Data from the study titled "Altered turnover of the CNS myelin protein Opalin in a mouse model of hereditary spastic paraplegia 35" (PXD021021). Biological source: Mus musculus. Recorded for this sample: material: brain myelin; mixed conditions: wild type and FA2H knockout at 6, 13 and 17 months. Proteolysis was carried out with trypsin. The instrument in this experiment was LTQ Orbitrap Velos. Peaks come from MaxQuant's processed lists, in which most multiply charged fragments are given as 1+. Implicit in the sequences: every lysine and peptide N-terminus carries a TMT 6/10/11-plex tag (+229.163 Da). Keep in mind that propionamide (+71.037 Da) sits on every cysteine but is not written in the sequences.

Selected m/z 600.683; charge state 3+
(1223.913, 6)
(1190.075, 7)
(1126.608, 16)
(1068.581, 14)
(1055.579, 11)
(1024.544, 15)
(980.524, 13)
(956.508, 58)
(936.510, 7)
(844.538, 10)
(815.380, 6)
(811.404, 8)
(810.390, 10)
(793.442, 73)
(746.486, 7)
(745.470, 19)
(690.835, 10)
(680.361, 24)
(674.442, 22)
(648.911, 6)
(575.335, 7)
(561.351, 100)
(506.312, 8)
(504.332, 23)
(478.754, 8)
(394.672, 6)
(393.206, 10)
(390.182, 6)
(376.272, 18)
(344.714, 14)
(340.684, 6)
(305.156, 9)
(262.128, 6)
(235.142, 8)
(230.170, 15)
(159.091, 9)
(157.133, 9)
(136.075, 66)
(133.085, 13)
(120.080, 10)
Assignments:
136.075,imm Y
230.170,intact tag
376.272,y1
504.332,y2
506.312,b2
561.351,y3
674.442,y4
680.361,b3
745.470,y5
793.442,b4
844.538,y6
956.508,b5
1055.579,b6
1126.608,b7
Shortlist:
1) LYCIYVAIGQK [strong]
Intensity explained: 67%; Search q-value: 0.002; Protein match: ATP synthase F(1) complex subunit alpha, mitochondrial (Atp5f1a, Q03265); Taxon: Mus musculus; Neutral mass: 1799.027 Da